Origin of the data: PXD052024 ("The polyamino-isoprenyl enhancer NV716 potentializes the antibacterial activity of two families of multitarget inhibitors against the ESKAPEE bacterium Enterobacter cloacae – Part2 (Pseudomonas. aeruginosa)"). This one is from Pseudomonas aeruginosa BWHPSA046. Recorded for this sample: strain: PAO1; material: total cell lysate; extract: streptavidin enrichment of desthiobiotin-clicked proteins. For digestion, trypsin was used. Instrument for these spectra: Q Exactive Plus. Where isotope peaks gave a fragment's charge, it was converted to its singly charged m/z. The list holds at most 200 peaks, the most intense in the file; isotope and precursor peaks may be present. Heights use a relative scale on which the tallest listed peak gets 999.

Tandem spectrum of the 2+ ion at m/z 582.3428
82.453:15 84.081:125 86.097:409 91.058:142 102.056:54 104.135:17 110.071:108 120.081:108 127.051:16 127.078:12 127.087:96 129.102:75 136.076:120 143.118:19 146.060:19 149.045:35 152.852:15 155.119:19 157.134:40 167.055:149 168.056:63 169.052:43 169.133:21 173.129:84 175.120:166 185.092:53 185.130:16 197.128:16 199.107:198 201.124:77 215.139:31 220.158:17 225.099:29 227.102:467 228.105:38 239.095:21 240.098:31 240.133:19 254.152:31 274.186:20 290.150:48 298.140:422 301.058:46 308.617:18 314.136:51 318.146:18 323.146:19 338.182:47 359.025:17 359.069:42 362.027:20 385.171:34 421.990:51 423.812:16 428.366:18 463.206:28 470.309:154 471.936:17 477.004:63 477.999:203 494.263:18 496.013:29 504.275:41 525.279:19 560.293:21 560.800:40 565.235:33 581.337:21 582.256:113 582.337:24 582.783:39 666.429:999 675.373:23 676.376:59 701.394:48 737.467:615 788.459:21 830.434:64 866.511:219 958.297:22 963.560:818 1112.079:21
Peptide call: ISPEAPVPVVR
ID confidence: very high
Modified residues: none; Chemical formula: C53H90N14O15; Monoisotopic mass: 1162.6710 Da; Precursor error: +0.0 ppm; Cleavages seen: 7 of 10; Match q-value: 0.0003; Protein match: Bifunctional protein HldE (hldE, Q9HUG9); Location: 32-42; Protein's organism: Pseudomonas aeruginosa; Residues the ladder does not order: I1-S2, P6-V7, P8-V9
Peak annotations:
immonium L/I: 86.097
immonium E: 102.056
PV-28 internal: 169.133
a2: 173.129
y1: 175.120
SP internal: 185.092
PV internal: 197.128
PE-28 internal: 199.107
b2: 201.124
PE internal: 227.102
PE internal M+1: 228.105
y2: 274.186
PEA internal: 298.140
SPE internal: 314.136
SPEA internal: 385.171
y4: 470.309
PEAPV internal: 494.263
y6: 666.429
b7-18: 676.376
y7: 737.467
y8: 866.511
y9: 963.560